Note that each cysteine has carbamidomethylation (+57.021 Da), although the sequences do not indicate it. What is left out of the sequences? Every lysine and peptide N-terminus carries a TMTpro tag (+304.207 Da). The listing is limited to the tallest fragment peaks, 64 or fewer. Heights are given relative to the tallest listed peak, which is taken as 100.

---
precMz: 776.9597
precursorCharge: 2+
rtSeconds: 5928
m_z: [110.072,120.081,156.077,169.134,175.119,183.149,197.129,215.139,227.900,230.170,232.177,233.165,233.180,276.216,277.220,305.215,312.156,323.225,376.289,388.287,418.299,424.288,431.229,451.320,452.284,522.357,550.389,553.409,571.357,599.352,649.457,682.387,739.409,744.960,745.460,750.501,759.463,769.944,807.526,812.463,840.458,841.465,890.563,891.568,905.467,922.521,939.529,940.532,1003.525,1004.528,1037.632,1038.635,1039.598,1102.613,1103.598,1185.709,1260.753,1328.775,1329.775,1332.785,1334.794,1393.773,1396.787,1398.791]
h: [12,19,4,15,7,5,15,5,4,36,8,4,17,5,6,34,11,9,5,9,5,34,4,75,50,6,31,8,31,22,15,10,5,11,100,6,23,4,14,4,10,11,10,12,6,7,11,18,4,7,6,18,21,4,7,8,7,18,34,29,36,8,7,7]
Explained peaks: 451.320 y1+ +K, 550.389 y2+ +V, 649.457 y3+ +V, 750.501 y4+ +T, 807.526 y5+ +G, 452.284 b1+ +F, 599.352 b2+ +F, 1003.525 b6+, 890.563 y6-CH4SO+, 1037.632 y7-CH4SO+, 682.387 b3-CH4SO+, 739.409 b4-CH4SO+, 840.458 b5-CH4SO+, 939.529 b6-CH4SO+, 424.288 a1+, 571.357 a2+, 744.960 p-CH4SO++, 120.081 immonium F, 305.215 whole tag, 891.568 y6-CH4SO+ isotope
Candidates, best first:
1. FFM[Oxidation]GTVVK | 0.99
Chemical formula: C61[13C]14H119N11[15N]4O17S
Intensity explained: 41%
Bonds covered: 7 of 7
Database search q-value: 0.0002
Source protein: Cytosolic phospholipase A2 (PLA2G4A, P47712)
Residues: 372-379
Organism: Homo sapiens
Order not fixed by the main ion series: none

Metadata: The proteins were cleaved with trypsin. Tandem mass spectra were obtained by HCD.